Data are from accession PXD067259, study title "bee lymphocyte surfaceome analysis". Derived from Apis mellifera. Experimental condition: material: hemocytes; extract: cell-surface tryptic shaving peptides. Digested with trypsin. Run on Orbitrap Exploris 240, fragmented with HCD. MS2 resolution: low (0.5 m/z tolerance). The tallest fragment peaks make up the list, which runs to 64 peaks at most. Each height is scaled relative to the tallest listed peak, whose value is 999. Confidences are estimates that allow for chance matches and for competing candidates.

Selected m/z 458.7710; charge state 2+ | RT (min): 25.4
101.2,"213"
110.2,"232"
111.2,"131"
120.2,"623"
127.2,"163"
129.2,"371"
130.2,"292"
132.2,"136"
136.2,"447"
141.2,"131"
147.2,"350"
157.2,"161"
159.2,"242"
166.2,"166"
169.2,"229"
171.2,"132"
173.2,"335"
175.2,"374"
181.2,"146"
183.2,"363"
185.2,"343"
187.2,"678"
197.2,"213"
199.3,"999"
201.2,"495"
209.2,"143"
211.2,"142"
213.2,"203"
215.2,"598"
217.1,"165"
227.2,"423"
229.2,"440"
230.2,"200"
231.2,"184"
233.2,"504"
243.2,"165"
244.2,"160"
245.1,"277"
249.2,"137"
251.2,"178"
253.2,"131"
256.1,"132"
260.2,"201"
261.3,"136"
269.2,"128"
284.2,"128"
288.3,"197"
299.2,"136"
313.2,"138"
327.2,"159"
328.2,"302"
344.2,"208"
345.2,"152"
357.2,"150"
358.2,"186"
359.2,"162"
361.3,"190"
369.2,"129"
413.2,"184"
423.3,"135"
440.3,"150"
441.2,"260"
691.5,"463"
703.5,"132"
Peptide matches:
* VTLDEVIK 75%
* none of these 25%
Fragment annotation: 147.2 y1; 173.2 a2; 183.2 b2-H2O; 201.2 b2; 243.2 y2-NH3; 260.2 y2